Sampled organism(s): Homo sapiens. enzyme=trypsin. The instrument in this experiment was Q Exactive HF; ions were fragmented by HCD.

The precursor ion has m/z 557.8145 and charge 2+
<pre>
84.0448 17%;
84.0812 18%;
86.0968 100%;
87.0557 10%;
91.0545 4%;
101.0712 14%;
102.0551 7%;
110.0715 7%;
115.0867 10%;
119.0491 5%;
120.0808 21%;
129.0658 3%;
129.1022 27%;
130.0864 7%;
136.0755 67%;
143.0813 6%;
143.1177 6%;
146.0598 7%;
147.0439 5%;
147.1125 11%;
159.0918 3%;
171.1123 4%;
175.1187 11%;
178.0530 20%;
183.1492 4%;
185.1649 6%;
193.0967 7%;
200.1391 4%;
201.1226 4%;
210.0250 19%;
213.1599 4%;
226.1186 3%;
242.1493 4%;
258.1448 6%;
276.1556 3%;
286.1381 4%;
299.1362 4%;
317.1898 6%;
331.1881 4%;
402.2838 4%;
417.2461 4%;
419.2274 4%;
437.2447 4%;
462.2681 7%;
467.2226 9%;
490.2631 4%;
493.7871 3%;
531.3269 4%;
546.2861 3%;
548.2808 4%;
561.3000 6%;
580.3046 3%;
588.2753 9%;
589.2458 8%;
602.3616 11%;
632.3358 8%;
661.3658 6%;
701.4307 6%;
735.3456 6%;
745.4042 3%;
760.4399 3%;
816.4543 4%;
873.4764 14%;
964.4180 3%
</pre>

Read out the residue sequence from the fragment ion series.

The neutral mass is 1113.614 Da for the 2+ precursor at m/z 557.8145.

The y-ion series, read from the C-terminus, with a start of 19.018 (water plus a proton):
y1 147.1125: +128.0947 = K
y3 402.2838: +255.1713 = a gap that fits R + V (order open)
y4 531.3269: +129.0431 = E
y5 602.3616: +71.0347 = A
y6 701.4307: +99.0691 = V
y7 816.4543: +115.0236 = D
y8 873.4764: +57.0221 = G
Last y -> MH+ (whole peptide): 241.15 = a gap that fits L/I + Q (order open)

b series, N-terminal end first, starting from the mass of a proton (1.007):
b(n) 129.0658: +128.0585 = a gap that fits Q, or A + G (order open)
b(n) 242.1493: +113.0835 = L/I

Putting the steps together: <gap 128.0585>LGDVAE<gap 255.1713>K. This is not a full sequence. I and L are not distinguished.

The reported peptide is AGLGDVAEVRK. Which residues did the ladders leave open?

AG weighs 128.059, for the gap of 128.0585.
VR weighs 255.170, for the gap of 255.1713.
Calculated mass 1113.614 Da; observed 1113.614 Da.

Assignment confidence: high
Peak assignments: y1 147.1125, y3 402.2838, y4 531.3269, y5 602.3616, y6 701.4307, y7 816.4543, y8 873.4764, y8^2+ 437.2447, y9^2+ 493.7871, b2 129.0658, b3 242.1493, y1-18 129.1022, y1-17 130.0864, a2 101.0712, internal LGD 286.1381, Imm-E-18 84.0448, Imm-K-17 84.0812, Imm-L/I 86.0968, Imm-E 102.0551